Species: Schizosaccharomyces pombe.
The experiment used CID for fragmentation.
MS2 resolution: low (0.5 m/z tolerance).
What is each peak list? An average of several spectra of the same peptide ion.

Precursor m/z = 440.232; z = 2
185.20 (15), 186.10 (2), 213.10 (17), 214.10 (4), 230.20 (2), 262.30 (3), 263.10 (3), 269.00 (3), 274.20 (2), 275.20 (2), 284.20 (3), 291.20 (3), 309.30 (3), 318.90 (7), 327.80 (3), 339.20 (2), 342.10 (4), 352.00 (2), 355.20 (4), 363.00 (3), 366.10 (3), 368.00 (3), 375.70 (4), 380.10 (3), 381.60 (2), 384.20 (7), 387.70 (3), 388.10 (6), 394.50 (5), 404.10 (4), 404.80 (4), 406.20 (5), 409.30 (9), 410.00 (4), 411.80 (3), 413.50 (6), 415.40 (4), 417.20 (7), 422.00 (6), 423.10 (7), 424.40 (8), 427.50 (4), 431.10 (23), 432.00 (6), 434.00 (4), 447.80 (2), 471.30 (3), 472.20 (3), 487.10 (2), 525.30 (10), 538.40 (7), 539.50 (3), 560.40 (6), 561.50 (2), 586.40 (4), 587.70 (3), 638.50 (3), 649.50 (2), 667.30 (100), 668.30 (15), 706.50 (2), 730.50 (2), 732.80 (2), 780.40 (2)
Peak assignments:
ion	m/z
y(2) +SR	262.30
y(3) +F	409.30
y(5) +EE	667.30
y(6) +I	780.40
b(2) +VI	213.10
b(3) +E	342.10
b(4) +E	471.30
a(2)	185.20
p-H2O²⁺	431.10
y(5) 13C	668.30
Peptide call: VIEEFSR
Certainty: very high
Mods: none
Residues the ladder does not order: S6-R7